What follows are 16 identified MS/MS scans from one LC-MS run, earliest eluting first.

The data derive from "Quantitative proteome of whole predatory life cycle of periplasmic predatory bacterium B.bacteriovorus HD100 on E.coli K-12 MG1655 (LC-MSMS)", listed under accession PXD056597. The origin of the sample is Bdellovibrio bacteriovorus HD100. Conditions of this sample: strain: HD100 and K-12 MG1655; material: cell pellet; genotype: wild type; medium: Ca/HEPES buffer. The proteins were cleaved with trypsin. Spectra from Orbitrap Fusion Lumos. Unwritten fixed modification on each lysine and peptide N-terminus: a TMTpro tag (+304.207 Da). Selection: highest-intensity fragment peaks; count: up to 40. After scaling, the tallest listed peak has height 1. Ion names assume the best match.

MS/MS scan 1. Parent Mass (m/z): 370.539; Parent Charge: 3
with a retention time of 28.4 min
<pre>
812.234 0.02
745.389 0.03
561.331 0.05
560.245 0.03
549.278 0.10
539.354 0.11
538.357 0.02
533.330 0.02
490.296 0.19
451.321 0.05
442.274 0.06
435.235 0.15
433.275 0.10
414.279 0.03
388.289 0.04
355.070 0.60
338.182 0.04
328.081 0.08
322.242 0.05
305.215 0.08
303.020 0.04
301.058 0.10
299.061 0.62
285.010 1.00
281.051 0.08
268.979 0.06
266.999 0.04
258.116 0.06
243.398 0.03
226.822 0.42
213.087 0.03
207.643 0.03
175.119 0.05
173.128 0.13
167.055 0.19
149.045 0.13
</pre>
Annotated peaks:
490.296: b2
435.235: y3
433.275: b1
549.278: y4
305.215: cleaved tag
175.119: y1
561.331: b3
338.182: y2
Rank 1: QGANPYR (prob. 90%)
Species: Bdellovibrio bacteriovorus

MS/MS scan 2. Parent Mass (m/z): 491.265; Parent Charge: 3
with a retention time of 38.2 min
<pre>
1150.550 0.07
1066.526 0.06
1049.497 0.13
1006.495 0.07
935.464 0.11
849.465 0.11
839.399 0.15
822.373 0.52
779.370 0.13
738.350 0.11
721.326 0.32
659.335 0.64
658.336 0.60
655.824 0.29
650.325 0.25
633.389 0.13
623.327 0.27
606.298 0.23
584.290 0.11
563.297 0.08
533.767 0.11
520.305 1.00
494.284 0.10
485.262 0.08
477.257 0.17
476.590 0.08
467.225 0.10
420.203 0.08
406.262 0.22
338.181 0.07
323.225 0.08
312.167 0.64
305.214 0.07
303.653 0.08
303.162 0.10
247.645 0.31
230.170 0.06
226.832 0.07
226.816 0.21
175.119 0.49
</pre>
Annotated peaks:
520.305: b2
312.167: y4^2+
822.373: y6-17
175.119: y1
721.326: y5-17
247.645: y3^2+
623.327: y4
606.298: y4-17
406.262: b1
477.257: y3-17
839.399: y6
633.389: b3
1049.497: y8-17
533.767: y8^2+
738.350: y5
935.464: y7-17
849.465: b5
494.284: y3
303.162: y4-18^2+
303.653: y4-17^2+
485.262: precursor-18^3+
420.203: y6^2+
305.214: cleaved tag
1066.526: y8
Rank 1: TNITDEYRR (prob. 99%)
Species: Bdellovibrio bacteriovorus

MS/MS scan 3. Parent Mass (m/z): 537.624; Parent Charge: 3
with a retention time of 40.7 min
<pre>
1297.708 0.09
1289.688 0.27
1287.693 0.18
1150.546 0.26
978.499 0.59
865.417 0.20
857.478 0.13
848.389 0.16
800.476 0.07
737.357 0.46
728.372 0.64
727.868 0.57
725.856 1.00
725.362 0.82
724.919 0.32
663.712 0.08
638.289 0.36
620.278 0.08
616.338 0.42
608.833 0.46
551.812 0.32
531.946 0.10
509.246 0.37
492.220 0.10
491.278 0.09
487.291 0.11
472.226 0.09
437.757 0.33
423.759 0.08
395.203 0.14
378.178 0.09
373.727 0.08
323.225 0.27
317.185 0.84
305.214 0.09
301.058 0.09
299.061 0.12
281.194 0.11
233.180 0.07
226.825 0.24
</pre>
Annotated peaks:
317.185: b3^2+
978.499: y8
737.357: y6
608.833: b8^2+
616.338: b3-17
509.246: y4
638.289: y5
437.757: b5^2+
551.812: b7^2+
1150.546: y10
865.417: y7
848.389: y7-17
395.203: y3
857.478: b5-17
487.291: b6^2+
531.946: precursor-17^3+
492.220: y4-17
378.178: y3-17
305.214: cleaved tag
620.278: y5-18
373.727: b4^2+
Rank 1: RGDLQVENYGR (prob. 99%)
Species: Bdellovibrio bacteriovorus

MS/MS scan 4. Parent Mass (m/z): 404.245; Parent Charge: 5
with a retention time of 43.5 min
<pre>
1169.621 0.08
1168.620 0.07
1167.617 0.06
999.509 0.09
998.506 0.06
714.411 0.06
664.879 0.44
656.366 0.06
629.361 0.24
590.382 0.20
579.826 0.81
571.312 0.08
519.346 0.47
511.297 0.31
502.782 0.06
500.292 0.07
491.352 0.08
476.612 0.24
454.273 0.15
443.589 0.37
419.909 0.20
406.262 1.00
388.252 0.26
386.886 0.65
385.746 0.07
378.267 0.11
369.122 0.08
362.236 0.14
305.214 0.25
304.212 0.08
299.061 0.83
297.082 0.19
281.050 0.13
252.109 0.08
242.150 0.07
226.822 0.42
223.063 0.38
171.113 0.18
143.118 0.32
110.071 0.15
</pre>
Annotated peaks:
406.262: b1
579.826: y6^2+
386.886: y6^3+
519.346: b2
664.879: y8^2+
443.589: y8^3+
143.118: internal AV-28
511.297: y5^2+
305.214: cleaved tag
629.361: y7^2+
476.612: y9^3+
419.909: y7^3+
590.382: b3
171.113: internal AV
454.273: y4^2+
110.071: immonium H
378.267: a1
491.352: a2
571.312: y6-17^2+
304.212: y2^2+
252.109: internal HN
385.746: y3^2+
500.292: y10^3+
242.150: internal AVA
656.366: y8-17^2+
502.782: y5-17^2+
714.411: y9^2+
Rank 1: TLAVAVHNHYKR (prob. 99%)
Species: Bdellovibrio bacteriovorus

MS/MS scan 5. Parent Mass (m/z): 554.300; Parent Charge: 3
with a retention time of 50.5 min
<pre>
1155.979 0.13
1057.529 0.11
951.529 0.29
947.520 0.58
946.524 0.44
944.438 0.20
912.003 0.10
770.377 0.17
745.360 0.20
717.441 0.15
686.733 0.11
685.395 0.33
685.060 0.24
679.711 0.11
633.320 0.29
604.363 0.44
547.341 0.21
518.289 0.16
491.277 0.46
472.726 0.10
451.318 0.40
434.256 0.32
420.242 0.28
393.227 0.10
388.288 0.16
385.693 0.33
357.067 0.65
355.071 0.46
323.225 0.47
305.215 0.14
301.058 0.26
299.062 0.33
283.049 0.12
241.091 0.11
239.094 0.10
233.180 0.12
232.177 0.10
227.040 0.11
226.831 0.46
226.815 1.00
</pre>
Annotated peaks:
491.277: b2
604.363: b3
385.693: y6^2+
633.320: y5
420.242: b1
944.438: y8
770.377: y6
518.289: y4
717.441: b4
305.215: cleaved tag
1057.529: y9
472.726: y8^2+
Rank 1: DAILSSHDETLR (prob. 99%)
Species: Bdellovibrio bacteriovorus

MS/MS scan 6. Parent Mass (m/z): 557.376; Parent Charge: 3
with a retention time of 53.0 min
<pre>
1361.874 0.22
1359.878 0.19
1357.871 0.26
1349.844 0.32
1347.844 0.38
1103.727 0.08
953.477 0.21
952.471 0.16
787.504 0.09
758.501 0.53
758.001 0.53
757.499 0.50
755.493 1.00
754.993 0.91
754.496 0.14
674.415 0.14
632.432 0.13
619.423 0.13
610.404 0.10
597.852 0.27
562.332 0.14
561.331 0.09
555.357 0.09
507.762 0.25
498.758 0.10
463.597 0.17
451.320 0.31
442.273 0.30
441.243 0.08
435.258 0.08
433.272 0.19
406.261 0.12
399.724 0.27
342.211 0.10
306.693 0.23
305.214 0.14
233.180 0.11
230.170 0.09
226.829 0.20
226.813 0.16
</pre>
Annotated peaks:
451.320: y1
433.272: b1
305.214: cleaved tag
674.415: b4
619.423: y6^2+
610.404: b6^2+
787.504: b5
561.331: b3
Rank 1: QAGILKK (prob. 90%)
Species: Bdellovibrio bacteriovorus

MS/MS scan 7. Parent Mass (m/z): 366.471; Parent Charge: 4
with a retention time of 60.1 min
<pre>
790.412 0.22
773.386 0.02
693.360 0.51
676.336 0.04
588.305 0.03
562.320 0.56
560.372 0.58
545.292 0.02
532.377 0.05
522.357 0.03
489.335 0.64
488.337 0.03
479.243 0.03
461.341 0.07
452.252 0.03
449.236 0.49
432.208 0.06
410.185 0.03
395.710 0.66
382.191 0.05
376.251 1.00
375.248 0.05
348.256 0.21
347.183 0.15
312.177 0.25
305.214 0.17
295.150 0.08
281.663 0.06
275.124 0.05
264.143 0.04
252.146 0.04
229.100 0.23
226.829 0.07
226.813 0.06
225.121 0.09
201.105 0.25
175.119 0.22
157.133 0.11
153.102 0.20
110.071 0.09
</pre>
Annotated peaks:
376.251: b1
395.710: y6^2+
489.335: b2
560.372: b3
562.320: y4
693.360: y5
449.236: y3
312.177: y2
201.105: internal PM-28
229.100: internal PM
175.119: y1
790.412: y6
348.256: a1
305.214: cleaved tag
347.183: y5^2+
110.071: immonium H
225.121: y3^2+
295.150: y2-17
461.341: a2
281.663: y4^2+
432.208: y3-17
275.124: internal HH
532.377: a3
382.191: internal MIH
676.336: y5-17
264.143: y6^3+
479.243: internal PMIH
452.252: y7^2+
773.386: y6-17
545.292: y4-17
Rank 1: ALALPMIHHR (prob. 99%)
Species: Bdellovibrio bacteriovorus

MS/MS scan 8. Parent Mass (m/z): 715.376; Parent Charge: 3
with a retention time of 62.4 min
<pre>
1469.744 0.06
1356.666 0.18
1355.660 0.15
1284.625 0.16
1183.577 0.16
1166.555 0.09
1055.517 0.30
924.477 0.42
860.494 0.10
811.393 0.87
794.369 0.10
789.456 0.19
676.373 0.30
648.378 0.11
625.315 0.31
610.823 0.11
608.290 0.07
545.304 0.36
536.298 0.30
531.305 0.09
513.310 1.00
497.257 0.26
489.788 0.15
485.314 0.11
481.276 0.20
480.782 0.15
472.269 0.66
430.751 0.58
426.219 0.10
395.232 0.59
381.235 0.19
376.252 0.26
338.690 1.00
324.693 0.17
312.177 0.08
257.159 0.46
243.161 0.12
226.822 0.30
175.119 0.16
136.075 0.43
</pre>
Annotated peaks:
338.690: b3^2+
513.310: b2
811.393: y6
472.269: b6-18^2+
395.232: b4^2+
430.751: b5^2+
257.159: b2^2+
136.075: immonium Y
924.477: y7
545.304: b7^2+
625.315: y5
1055.517: y8
676.373: b3
536.298: b7-18^2+
376.252: b1
497.257: y4
481.276: b6^2+
789.456: b4
1356.666: y11 M+1
175.119: y1
1183.577: y9
1284.625: y10
1355.660: y11
648.378: a3
610.823: b8^2+
485.314: a2
426.219: y3
860.494: b5
794.369: y6-17
1166.555: y9-17
312.177: y2
608.290: y5-17
Rank 1: AHYLATQMIWQANHR (prob. 99%)
Species: Bdellovibrio bacteriovorus

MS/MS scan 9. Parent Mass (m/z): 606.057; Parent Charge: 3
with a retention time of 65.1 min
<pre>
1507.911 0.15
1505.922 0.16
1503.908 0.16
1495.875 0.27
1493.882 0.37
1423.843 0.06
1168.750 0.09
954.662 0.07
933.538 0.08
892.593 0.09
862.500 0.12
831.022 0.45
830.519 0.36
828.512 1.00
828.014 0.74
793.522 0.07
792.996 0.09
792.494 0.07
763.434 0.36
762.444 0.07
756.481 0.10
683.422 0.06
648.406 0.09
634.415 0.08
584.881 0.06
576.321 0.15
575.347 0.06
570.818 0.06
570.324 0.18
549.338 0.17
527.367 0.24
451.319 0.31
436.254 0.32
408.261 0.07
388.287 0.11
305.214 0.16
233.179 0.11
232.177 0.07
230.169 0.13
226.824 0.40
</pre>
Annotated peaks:
763.434: b4
436.254: b1
451.319: y1
527.367: y4^2+
549.338: b2
305.214: cleaved tag
862.500: b5
1168.750: y5
648.406: b3
634.415: y6^2+
933.538: b6
408.261: a1
954.662: y3
584.881: y5^2+
683.422: b7^2+
Rank 1: MIVDVAKK (prob. 99%)
Species: Bdellovibrio bacteriovorus

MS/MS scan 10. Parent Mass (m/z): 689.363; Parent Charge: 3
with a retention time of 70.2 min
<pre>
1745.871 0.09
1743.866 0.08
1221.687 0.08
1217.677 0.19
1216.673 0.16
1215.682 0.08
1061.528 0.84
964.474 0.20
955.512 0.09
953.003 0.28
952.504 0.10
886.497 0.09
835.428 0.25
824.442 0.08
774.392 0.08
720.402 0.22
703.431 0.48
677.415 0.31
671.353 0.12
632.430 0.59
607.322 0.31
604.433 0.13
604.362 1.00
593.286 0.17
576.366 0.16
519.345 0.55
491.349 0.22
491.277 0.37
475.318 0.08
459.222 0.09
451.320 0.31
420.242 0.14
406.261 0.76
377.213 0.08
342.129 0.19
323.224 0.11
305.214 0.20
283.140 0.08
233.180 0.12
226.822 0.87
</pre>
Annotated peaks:
604.362: b3
1061.528: y9
703.431: b4
491.277: b2
607.322: y5
835.428: y7
720.402: y6
305.214: cleaved tag
964.474: y8
342.129: internal PED
576.366: a3
420.242: b1
459.222: internal DIVM
886.497: b6-18
377.213: y3
Rank 1: DAIVNSTPEDIVMTTR (prob. 99%)
Species: Bdellovibrio bacteriovorus

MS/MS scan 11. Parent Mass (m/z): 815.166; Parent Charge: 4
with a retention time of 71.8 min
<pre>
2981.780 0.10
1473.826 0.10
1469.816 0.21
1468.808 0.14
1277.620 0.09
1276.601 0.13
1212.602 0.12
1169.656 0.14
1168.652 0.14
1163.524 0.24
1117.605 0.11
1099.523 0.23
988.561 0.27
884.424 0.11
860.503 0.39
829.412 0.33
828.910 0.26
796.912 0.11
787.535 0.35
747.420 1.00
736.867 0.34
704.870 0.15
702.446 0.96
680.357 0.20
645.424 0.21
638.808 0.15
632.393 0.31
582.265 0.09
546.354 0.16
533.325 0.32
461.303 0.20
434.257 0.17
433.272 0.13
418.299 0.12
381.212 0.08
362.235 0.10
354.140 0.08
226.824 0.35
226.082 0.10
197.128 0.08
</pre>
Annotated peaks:
747.420: b4
860.503: b5
736.867: y13^2+
829.412: y15^2+ M+1
533.325: b2
632.393: b3
988.561: b6
828.910: y15^2+
1163.524: y10
1099.523: y10-64
434.257: b1
638.808: y11^2+
704.870: y13-64^2+
1276.601: y11
1212.602: y11-64
1117.605: b7
796.912: y15-64^2+
884.424: y16-18^2+
582.265: y10^2+
197.128: internal PV
381.212: internal PSPV
Rank 1: EVVDLQENQIEPSPVLGNEHAM[Oxidation]SFVR (prob. 90%)
Species: Bdellovibrio bacteriovorus

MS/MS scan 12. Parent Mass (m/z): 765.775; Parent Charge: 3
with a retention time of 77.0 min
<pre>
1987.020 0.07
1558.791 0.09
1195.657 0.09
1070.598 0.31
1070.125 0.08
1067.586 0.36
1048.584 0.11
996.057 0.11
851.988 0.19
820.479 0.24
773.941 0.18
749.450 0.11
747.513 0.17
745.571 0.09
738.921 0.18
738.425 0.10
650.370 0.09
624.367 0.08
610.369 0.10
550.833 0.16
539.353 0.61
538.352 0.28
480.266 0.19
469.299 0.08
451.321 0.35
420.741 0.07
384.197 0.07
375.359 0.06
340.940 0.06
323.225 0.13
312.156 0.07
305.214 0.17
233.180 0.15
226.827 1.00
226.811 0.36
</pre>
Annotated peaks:
820.479: y8
480.266: y4
851.988: b10^2+
773.941: b8^2+
305.214: cleaved tag
550.833: b4^2+
1048.584: y10
749.450: y7
738.425: b7^2+
650.370: y6
1558.791: y14
1195.657: y11
469.299: b3^2+
624.367: b5^2+
Rank 1: KAEYFLDAVGIPHAR (prob. 99%)
Species: Bdellovibrio bacteriovorus

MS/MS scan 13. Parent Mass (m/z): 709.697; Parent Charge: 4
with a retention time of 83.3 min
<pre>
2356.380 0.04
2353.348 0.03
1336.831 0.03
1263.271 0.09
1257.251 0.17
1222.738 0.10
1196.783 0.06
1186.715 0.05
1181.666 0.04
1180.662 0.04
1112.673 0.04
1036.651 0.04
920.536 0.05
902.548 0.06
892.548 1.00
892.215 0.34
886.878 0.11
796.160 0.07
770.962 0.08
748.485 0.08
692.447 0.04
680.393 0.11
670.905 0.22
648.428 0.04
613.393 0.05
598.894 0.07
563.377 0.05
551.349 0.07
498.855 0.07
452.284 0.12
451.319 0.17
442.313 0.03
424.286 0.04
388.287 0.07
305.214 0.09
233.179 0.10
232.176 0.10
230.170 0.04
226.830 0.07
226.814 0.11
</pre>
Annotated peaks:
670.905: b6^2+
451.319: y1
452.284: b1
680.393: b3
305.214: cleaved tag
770.962: b8^2+
748.485: y8^2+
598.894: y5^2+
551.349: b2
498.855: y3^2+
1196.783: y5
920.536: b11^2+
563.377: y4^2+
613.393: b5^2+
648.428: y6^2+
424.286: a1
442.313: y2^2+
Rank 1: FVEIKDLSVAELKK (prob. 99%)
Species: Bdellovibrio bacteriovorus

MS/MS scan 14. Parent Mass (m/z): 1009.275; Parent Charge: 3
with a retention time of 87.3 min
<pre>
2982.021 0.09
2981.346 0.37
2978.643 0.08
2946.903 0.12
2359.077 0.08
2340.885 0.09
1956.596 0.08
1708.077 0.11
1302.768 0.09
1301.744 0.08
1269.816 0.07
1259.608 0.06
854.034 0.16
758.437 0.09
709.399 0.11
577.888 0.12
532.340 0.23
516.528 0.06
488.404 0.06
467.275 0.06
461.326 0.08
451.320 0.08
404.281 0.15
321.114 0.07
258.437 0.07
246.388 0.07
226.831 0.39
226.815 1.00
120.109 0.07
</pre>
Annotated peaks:
532.340: b2
854.034: y11^2+
404.281: b1
577.888: y5^2+
1302.768: y19-18^2+
758.437: b4
451.320: y1
1301.744: b9-18
1269.816: y6
Rank 1: VQPEFLTSLPIAGVDGTLKK (prob. 90%)
Species: Bdellovibrio bacteriovorus

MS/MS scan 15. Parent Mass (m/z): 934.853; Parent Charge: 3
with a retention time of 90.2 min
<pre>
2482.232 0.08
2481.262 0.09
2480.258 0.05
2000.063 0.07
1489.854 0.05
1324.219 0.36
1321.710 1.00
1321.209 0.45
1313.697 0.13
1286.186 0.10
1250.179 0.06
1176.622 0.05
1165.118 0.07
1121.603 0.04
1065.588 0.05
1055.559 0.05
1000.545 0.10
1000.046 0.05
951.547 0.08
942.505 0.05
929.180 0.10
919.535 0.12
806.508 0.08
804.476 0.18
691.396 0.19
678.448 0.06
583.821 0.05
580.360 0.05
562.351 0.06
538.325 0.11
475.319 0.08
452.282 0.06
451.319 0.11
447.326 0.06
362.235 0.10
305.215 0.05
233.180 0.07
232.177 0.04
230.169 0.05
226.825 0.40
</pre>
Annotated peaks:
691.396: b4
804.476: b5
1313.697: b9
919.535: y5
538.325: y6^2+
451.319: y1
362.235: b1
1000.545: y14^2+ M+1
929.180: precursor-17^3+
475.319: b2
951.547: b6
562.351: b3
447.326: a2
1489.854: y10
1055.559: b16^2+
1000.046: y14^2+
305.215: cleaved tag
1065.588: b7
1176.622: b18^2+
942.505: b14^2+
580.360: y2
Rank 1: GLSEIFNTFALTERPELEK (prob. 99%)
Species: Bdellovibrio bacteriovorus

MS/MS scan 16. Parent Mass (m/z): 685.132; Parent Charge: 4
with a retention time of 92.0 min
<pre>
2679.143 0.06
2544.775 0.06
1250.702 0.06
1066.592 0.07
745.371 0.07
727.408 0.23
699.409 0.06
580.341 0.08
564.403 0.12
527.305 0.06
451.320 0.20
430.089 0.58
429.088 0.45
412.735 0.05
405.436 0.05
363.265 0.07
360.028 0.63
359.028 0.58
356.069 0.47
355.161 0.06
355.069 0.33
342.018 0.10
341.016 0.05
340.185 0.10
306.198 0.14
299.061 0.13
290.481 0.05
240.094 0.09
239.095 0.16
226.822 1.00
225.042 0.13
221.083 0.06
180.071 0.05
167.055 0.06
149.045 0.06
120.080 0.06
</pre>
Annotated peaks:
727.408: b4
451.320: y1
564.403: y2
580.341: b3
1066.592: b7
120.080: immonium F
1250.702: b9
Rank 1: FGAFPIELAPQESATYFIK (prob. 90%)
Species: Bdellovibrio bacteriovorus